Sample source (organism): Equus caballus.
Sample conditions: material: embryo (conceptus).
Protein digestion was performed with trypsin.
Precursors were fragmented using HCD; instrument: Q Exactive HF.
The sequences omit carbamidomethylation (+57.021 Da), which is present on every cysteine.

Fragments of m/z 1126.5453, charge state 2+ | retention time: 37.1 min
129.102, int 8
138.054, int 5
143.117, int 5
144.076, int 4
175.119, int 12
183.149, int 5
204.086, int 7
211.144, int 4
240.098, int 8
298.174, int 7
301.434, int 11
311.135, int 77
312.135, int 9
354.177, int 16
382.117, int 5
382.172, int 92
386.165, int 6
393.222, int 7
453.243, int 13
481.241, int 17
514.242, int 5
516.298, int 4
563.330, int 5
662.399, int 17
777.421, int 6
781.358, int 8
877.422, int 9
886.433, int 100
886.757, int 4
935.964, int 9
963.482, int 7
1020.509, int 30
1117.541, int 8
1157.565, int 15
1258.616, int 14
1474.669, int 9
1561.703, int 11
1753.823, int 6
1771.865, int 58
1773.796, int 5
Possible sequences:
  (-17.03)-QQAAVPLSSETHGGEDVAVFAR (confidence 99%)
Molecular formula: C97H150N28O34 | Mass error: -4.8 ppm | Share of listed intensity explained: 88% | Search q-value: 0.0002 | Precursor neutral mass: 2251.076 Da | Stretches of unproven order: Q1-Q2, P6-L7, S9-E10, G14-E15, A18-V19, F20-A21
Peak assignments:
175.12  y1
183.15  int. PL-28
211.14  int. PL
240.10  b2
298.17  int. PLS
311.14  b3
354.18  a4
382.17  b4
393.22  y3
453.24  a5
481.24  b5
563.33  y5
662.40  y6
777.42  y7
781.36  y15(2+)
877.42  y17-18(2+)
886.43  y17(2+)
935.96  y18(2+)
963.48  y9
1020.51  y10
1117.54  parent-18(2+)
1157.57  y11
1258.62  y12
1474.67  y14
1561.70  y15
1753.82  y17-18
1771.87  y17